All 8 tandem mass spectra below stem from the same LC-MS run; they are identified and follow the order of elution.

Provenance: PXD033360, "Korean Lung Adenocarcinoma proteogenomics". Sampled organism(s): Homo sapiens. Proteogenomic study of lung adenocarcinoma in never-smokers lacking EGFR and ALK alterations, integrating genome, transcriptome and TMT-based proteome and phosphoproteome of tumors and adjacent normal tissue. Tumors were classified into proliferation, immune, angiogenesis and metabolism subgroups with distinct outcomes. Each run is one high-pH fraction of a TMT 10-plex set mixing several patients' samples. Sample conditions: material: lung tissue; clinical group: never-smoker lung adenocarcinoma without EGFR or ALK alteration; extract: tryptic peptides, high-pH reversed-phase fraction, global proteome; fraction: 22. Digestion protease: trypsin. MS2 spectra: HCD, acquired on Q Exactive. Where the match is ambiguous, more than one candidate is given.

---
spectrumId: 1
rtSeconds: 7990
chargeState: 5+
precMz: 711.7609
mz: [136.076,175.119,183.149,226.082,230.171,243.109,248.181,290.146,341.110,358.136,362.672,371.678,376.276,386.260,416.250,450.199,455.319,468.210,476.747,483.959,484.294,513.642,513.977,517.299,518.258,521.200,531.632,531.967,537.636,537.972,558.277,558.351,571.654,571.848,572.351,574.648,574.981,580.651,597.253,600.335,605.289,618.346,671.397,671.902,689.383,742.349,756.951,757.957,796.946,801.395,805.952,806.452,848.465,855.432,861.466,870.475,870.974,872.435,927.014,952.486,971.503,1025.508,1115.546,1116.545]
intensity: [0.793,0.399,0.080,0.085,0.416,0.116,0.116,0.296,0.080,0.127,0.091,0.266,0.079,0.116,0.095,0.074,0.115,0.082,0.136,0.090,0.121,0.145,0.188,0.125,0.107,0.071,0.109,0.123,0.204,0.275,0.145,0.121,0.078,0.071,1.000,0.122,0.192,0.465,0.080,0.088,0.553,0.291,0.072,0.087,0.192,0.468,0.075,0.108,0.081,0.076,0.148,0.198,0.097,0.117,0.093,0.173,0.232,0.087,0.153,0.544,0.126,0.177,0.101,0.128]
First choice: [+229.1629]-WTTAPK[+229.1629]PTM[+15.9949]ADELYNQDYPIHSVEDR selected as M+3
Certainty: 90%
Chemical formula: C152[13C]8H241N37[15N]2O50S
Peaks accounted for:
ion	m/z
imm(Y)	136.076
y1+	175.119
whole tag	230.171
internal NQ	243.109
y2+	290.146
internal NQD	358.136
y6-H2O++	362.672
y6++	371.678
b1+	416.250
internal PK[+229.1629]	455.319
y8++	476.747
b2+	517.299
y4+	518.258
internal YNQD	521.200
y9++	558.277
b6++	572.351
b3-H2O+	600.335
y5+	605.289
b3+	618.346
b8++	671.397
b8++ iso1	671.902
b4+	689.383
y6+	742.349
y7+	855.432
y8+	952.486
y9+	1115.546
y9+ iso1	1116.545

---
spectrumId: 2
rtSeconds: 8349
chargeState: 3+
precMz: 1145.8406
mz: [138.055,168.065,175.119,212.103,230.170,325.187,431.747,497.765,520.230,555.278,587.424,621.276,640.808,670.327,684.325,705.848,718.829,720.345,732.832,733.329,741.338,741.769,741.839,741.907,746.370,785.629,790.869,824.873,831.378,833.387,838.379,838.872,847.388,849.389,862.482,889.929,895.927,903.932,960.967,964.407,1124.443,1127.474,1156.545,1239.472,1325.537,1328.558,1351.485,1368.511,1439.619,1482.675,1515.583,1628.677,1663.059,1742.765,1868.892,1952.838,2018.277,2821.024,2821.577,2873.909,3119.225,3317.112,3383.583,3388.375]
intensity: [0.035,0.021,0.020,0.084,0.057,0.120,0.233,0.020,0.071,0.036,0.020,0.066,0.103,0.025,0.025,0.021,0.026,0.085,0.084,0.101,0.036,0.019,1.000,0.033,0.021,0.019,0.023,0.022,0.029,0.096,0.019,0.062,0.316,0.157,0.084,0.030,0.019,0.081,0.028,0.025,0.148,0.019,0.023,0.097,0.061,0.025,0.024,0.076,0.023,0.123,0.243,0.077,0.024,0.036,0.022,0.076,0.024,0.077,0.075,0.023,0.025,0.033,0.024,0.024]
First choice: [+229.1629]-K[+229.1629]C[+57.0215]DC[+57.0215]SGNSDPNLIFEDC[+57.0215]DEVTGQC[+57.0215]R selected as M+1
Certainty: 99%
Chemical formula: C132[13C]8H222N38[15N]2O52S4
Peaks accounted for:
ion	m/z
y1+	175.119
internal PN	212.103
whole tag	230.170
internal PNL	325.187
b3++	431.747
y4+	520.230
b5++	555.278
b1+	587.424
y5+	621.276
b7++	640.808
b8++	684.325
y6+	720.345
b9-H2O++	732.832
b9-NH3++	733.329
b9++	741.839
y7-H2O+	831.378
b11-H2O++	838.379
b11-NH3++	838.872
b11++	847.388
y7+	849.389
b3+	862.482
b12++	903.932
y8+	964.407
y9+	1124.443
y10+	1239.472
y11-NH3+	1351.485
y11+	1368.511
b9+	1482.675
y12+	1515.583
y13+	1628.677
y16+	1952.838

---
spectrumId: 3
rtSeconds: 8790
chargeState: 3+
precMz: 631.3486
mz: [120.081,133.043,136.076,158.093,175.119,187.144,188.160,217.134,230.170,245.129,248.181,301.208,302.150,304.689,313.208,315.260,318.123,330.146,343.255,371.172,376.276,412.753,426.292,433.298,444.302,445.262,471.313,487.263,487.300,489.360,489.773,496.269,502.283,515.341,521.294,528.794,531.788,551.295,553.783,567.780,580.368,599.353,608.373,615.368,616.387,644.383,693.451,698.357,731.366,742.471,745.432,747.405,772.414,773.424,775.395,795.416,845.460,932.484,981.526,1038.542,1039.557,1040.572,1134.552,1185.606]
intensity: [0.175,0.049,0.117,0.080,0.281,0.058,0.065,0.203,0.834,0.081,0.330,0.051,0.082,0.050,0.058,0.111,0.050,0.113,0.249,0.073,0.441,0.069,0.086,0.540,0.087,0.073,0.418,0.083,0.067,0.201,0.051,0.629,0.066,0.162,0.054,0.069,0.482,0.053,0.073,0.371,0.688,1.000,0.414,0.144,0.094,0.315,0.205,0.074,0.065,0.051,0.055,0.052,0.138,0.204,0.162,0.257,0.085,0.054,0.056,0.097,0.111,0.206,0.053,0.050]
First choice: [+229.1629]-IQHPFGSVPFGYGVR selected as M+2
Certainty: 99%
Chemical formula: C87[13C]4H133N22[15N]O21
Peaks accounted for:
ion	m/z
imm(F)	120.081
imm(Y)	136.076
y1-NH3+	158.093
y1+	175.119
whole tag	230.170
internal PFG	302.150
b3++	304.689
a1+	315.260
b1+	343.255
b2+	471.313
b7-H2O++	489.773
y5+	551.295
b3+	608.373
y6+	698.357
y7+	795.416
y9+	981.526
y10+	1038.542
y11+	1185.606

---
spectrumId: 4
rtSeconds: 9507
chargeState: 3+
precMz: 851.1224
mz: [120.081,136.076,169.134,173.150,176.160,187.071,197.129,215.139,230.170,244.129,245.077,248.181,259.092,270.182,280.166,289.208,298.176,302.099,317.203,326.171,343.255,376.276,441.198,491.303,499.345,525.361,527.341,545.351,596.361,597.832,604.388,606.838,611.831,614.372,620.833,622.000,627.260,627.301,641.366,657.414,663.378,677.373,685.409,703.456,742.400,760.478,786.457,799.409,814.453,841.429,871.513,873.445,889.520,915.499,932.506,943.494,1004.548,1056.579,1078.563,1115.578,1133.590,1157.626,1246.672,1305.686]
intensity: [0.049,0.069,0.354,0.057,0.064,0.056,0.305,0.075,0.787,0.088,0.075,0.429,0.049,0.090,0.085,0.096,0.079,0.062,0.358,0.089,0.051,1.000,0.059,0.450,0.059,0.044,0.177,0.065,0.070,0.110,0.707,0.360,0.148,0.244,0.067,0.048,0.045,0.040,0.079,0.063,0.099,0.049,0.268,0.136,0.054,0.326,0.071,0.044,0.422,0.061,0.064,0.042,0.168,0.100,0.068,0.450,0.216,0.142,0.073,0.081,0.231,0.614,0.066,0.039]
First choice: [+229.1629]-SPLSAEELM[+15.9949]TIEDEGVLDK[+229.1629] selected as M+1
Certainty: 90%
Chemical formula: C104[13C]8H186N22[15N]2O40S
Peaks accounted for:
ion	m/z
internal EG	187.071
internal TI-H2O	197.129
internal TI	215.139
whole tag	230.170
internal ED	245.077
internal EE	259.092
internal GVL	270.182
internal PLS-H2O	280.166
a1+	289.208
internal PLS	298.176
internal DEG	302.099
b1+	317.203
y1+	376.276
y2+	491.303
a3+	499.345
b3+	527.341
b4-H2O+	596.361
y3+	604.388
b4+	614.372
internal PLSAEE	627.301
a5+	657.414
b5+	685.409
y4+	703.456
y5+	760.478
a6+	786.457
b6+	814.453
y6-H2O+	871.513
y6+	889.520
a7+	915.499
b7+	943.494
y7+	1004.548
b8+	1056.579
y8-H2O+	1115.578
y8+	1133.590
y9+	1246.672

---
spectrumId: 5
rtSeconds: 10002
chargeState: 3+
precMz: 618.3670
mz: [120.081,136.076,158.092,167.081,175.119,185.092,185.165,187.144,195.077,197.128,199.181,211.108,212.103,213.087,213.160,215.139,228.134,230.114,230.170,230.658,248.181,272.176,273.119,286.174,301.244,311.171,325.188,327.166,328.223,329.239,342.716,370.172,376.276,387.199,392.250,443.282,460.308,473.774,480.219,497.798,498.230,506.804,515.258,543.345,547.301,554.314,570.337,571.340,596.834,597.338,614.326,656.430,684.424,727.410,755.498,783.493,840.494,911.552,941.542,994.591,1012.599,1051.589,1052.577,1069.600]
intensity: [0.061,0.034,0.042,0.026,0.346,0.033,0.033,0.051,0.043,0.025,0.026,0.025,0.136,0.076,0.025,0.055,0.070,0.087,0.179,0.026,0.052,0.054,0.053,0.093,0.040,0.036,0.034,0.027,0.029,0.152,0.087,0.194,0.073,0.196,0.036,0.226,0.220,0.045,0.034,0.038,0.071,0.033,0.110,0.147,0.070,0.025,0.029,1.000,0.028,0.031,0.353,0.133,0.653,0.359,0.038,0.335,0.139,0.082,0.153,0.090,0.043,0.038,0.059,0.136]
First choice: [+229.1629]-VNQLVQTLIVQPDR selected as M+1
Certainty: 99%
Chemical formula: C79[13C]4H143N22[15N]O24
Peaks accounted for:
ion	m/z
y1-NH3+	158.092
y1+	175.119
internal PD-CO	185.092
internal LV-CO	185.165
internal TL-CO	187.144
internal TL-H2O	197.128
internal QT-H2O	212.103
internal PD	213.087
internal LV	213.160
internal TL	215.139
internal VQ	228.134
internal QT	230.114
whole tag	230.170
y2-NH3+	273.119
a1+	301.244
internal VQP	325.188
internal TLI	328.223
b1+	329.239
y3-NH3+	370.172
y3+	387.199
b2+	443.282
y4-NH3+	498.230
y4+	515.258
a3+	543.345
b3-NH3+	554.314
b3+	571.340
y5+	614.326
a4+	656.430
b4+	684.424
y6+	727.410
a5+	755.498
b5+	783.493
y7+	840.494
b6+	911.552
y8+	941.542
b7-H2O+	994.591
b7+	1012.599
y9-H2O+	1051.589
y9-NH3+	1052.577
y9+	1069.600

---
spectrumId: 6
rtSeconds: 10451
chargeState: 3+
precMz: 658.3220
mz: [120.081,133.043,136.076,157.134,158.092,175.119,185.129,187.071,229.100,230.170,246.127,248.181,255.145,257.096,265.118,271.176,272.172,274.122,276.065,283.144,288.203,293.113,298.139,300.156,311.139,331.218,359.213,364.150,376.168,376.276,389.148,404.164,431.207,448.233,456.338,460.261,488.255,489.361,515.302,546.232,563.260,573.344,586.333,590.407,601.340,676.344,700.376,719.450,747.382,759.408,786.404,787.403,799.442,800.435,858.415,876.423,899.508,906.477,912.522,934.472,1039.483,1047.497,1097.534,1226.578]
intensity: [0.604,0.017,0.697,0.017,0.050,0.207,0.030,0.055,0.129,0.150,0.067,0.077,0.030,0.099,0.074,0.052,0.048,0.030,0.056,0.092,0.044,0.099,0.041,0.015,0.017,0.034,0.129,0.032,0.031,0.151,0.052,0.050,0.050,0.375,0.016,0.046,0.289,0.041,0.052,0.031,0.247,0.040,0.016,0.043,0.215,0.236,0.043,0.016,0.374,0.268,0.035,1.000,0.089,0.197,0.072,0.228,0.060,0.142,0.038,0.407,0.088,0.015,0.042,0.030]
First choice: [+229.1629]-EQ[+0.9840]LGEFYEALDC[+57.0215]LR
Certainty: 99%
Chemical formula: C84[13C]4H134N19[15N]O29S
Peaks accounted for:
ion	m/z
imm(F)	120.081
imm(C(cam))	133.043
imm(Y)	136.076
internal AL-CO	157.134
y1-NH3+	158.092
y1+	175.119
internal AL	185.129
internal GE	187.071
whole tag	230.170
internal C[+57.0215]L-CO	246.127
internal YE-CO	265.118
y2-NH3+	271.176
internal C[+57.0215]L	274.122
internal DC[+57.0215]	276.065
internal FY-CO	283.144
y2+	288.203
internal YE	293.113
internal Q[+0.9840]LG	300.156
internal FY	311.139
a1+	331.218
b1+	359.213
internal YEA	364.150
internal LDC[+57.0215]	389.148
y3-NH3+	431.207
y3+	448.233
a2+	460.261
b2+	488.255
y4-NH3+	546.232
y4+	563.260
a3+	573.344
b3+	601.340
y5+	676.344
y6+	747.382
a5+	759.408
b5+	787.403
y7-H2O+	858.415
y7+	876.423
a6+	906.477
b6+	934.472
y8+	1039.483
b7+	1097.534
b8+	1226.578

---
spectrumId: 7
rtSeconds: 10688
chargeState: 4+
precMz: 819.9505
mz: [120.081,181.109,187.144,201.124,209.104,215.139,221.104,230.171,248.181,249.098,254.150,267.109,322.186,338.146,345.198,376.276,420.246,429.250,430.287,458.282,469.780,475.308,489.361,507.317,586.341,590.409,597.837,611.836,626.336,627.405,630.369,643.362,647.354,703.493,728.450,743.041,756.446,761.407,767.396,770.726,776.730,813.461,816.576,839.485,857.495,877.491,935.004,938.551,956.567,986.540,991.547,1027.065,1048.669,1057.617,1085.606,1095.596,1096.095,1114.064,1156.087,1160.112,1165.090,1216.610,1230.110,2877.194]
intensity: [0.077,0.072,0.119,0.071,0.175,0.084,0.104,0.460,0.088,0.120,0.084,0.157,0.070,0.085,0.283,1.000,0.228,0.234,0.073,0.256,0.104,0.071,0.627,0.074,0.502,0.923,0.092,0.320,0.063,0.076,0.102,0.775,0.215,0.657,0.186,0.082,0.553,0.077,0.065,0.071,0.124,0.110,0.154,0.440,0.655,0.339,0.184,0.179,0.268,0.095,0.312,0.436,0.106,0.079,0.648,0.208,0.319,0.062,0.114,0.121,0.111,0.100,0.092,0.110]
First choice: [+229.1629]-DLQGLTVEHAIDSFREGETMILTLK[+229.1629] selected as M+2
Certainty: 99%
Chemical formula: C139[13C]8H242N34[15N]2O45S
Peaks accounted for:
ion	m/z
imm(F)	120.081
internal HA-CO	181.109
internal LT-CO	187.144
internal TV	201.124
internal HA	209.104
internal LT	215.139
whole tag	230.171
internal EH-H2O	249.098
internal EH	267.109
internal HAI	322.186
internal EHA	338.146
b1+	345.198
y1+	376.276
a2+	430.287
b2+	458.282
y2+	489.361
b3+	586.341
y3+	590.409
b9++	611.836
b4-NH3+	626.336
b4+	643.362
b10++	647.354
y4+	703.493
a5+	728.450
b18+++	743.041
b5+	756.446
b12++	761.407
b19+++	776.730
y5+	816.576
b6-H2O+	839.485
b6+	857.495
y13++	877.491
y14++	935.004
b7-H2O+	938.551
b7+	956.567
y15++	991.547
y16++	1027.065
y7+	1048.669
a8+	1057.617
b8+	1085.606
y17++	1095.596
y17++ iso1	1096.095
b18++	1114.064
y18++	1160.112
b20++	1230.110

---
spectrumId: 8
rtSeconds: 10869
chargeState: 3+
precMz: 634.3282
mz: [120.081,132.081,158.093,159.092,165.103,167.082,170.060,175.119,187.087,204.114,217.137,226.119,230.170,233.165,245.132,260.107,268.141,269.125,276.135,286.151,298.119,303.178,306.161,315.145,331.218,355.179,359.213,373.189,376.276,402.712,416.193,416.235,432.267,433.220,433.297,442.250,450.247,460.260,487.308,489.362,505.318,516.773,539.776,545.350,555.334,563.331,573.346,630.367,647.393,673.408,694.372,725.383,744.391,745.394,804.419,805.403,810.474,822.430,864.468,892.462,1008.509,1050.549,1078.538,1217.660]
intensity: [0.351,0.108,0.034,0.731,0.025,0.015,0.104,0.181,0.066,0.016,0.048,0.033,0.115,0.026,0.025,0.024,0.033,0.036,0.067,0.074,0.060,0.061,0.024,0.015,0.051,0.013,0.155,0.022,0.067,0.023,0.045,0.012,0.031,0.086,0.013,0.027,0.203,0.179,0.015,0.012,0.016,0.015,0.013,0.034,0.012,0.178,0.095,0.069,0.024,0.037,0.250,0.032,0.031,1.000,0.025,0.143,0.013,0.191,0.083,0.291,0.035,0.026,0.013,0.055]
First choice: [+229.1629]-ETIGDFWQMIFQR selected as M+1
Certainty: 99%
Chemical formula: C85[13C]4H131N20[15N]O23S
Peaks accounted for:
ion	m/z
imm(F)	120.081
y1-NH3+	158.093
imm(W)	159.092
y1+	175.119
internal MI-CO	217.137
whole tag	230.170
internal MI	245.132
internal QM	260.107
internal FQ	276.135
y2-NH3+	286.151
y2+	303.178
internal WQ	315.145
a1+	331.218
b1+	359.213
internal QMI	373.189
a2+	432.267
y3-NH3+	433.220
b2-H2O+	442.250
y3+	450.247
b2+	460.260
a3+	545.350
b3-H2O+	555.334
y4+	563.331
b3+	573.346
b4+	630.367
y5+	694.372
b5+	745.394
y6-NH3+	805.403
y6+	822.430
a6+	864.468
b6+	892.462
y7+	1008.509
a7+	1050.549
b7+	1078.538